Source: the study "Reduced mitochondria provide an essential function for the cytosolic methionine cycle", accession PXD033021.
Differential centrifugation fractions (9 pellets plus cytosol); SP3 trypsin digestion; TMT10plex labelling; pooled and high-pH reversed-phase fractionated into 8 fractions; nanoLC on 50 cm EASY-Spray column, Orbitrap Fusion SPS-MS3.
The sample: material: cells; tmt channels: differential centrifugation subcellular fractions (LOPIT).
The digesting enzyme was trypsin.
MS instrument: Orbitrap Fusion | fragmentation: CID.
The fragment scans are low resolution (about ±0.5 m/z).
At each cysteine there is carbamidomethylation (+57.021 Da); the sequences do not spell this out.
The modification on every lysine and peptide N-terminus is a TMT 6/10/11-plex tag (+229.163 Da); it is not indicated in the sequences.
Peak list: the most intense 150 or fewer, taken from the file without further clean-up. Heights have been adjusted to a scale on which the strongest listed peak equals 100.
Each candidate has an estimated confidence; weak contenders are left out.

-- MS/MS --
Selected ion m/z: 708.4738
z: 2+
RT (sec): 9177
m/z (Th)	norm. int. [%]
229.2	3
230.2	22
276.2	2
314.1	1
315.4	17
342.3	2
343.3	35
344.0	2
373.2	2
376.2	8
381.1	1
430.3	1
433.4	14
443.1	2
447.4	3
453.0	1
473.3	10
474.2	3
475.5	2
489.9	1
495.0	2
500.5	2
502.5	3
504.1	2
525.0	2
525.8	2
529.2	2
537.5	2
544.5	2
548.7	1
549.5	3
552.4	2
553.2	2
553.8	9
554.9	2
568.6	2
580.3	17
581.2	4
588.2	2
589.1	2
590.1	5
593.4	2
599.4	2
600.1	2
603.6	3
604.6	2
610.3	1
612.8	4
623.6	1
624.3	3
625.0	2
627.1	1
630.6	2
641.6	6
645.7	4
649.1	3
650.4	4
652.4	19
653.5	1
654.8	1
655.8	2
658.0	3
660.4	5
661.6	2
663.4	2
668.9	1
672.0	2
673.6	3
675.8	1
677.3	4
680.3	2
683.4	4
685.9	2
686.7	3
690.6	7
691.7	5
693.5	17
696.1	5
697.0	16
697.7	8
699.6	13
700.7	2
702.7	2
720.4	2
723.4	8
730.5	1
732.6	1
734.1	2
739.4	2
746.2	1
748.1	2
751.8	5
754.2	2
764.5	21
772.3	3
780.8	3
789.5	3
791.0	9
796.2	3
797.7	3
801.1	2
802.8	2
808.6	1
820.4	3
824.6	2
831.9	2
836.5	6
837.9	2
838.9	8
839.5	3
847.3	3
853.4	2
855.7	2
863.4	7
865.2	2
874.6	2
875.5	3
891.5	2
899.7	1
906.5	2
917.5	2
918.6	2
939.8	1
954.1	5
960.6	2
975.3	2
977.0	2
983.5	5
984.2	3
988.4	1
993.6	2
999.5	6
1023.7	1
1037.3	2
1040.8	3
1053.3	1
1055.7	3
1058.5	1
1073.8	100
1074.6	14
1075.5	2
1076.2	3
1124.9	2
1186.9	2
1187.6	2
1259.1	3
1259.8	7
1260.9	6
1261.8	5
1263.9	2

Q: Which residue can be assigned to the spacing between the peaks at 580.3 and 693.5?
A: A difference of 113.2 is observed; it matches leucine or isoleucine (L/I), residue mass 113.1.

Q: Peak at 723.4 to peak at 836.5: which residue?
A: For a gap of 113.1, the match is leucine or isoleucine (L/I), with residue mass 113.1.

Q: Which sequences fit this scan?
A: LPLVALFGK (very strong)

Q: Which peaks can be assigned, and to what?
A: 315.4 (a1), 343.3 (b1), 376.2 (y1), 433.4 (y2), 580.3 (y3), 581.2 (y3 isotope), 652.4 (b4), 653.5 (b4 isotope), 693.5 (y4), 699.6 (precursor-18(2+)), 723.4 (b5), 764.5 (y5), 836.5 (b6), 863.4 (y6), 983.5 (b7), 1073.8 (y8), 1074.6 (y8 isotope)

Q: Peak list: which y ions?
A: y1, y2, y3, y4, y5, y6 and y8.

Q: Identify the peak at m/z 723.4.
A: m/z: 723.4 | Ion: b5 | Description: the first 5 residues (LPLVA), charge 1+